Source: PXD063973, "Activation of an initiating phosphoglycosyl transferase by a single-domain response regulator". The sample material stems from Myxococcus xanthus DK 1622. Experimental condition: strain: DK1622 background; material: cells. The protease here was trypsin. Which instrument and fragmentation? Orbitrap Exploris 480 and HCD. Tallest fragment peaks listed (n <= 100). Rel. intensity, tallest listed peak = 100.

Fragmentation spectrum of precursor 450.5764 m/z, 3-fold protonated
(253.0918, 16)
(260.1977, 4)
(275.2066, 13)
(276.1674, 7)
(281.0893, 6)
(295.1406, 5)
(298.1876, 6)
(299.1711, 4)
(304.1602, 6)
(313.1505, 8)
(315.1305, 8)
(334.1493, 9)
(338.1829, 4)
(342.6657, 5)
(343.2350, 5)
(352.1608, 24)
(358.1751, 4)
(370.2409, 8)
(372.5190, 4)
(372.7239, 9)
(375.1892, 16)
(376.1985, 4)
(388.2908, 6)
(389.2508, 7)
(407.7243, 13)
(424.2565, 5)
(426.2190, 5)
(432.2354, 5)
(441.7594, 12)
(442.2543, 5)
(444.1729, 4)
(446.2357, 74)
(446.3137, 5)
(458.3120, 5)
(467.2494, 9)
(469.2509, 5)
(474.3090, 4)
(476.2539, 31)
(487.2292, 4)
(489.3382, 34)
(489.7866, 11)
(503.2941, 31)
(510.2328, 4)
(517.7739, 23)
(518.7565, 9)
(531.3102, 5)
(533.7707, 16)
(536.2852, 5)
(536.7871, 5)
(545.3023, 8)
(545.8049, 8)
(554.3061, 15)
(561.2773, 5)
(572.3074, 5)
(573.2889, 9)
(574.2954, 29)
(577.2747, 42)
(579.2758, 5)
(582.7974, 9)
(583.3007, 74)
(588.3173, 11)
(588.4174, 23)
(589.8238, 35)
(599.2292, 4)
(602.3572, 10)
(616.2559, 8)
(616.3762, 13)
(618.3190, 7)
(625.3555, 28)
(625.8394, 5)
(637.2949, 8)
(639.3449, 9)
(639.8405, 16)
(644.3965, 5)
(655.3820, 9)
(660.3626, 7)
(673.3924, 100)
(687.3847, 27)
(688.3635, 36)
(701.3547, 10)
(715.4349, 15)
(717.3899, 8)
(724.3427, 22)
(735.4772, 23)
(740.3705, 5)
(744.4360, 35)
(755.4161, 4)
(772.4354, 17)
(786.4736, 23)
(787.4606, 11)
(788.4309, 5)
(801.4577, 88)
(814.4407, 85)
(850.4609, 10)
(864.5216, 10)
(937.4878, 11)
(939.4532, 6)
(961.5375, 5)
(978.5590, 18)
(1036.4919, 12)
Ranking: {"ALVDHPDQVSLR": "near certain"}
Molecular formula: C58H96N18O19
Theoretical neutral mass: 1348.7099 Da
Error: -1.9 ppm
From protein: RNA-binding protein KhpA (khpA, Q1D6I4)
Position in protein: 13-24
Species: Myxococcus xanthus
Order taken from the database: V9-L11
What each peak is: 814.44: y7 | 583.30: y10^2+ | 476.25: y8^2+ | 574.30: y10-H2O^2+ | 352.16: int VDH | 533.77: y9^2+ | 639.84: y11^2+ | 407.72: y7^2+ | 588.32: b11^2+ | 602.36: y5 | 467.25: y8-H2O^2+ | 717.39: y6 | 536.29: b5 | 474.31: y4
Further peaks fit a co-eluting peptide: VGAGLNITR (2+), giving 276.17: y2 | 389.25: y3 | 503.29: y4 | 616.38: y5 | 744.44: y7 | 801.46: y8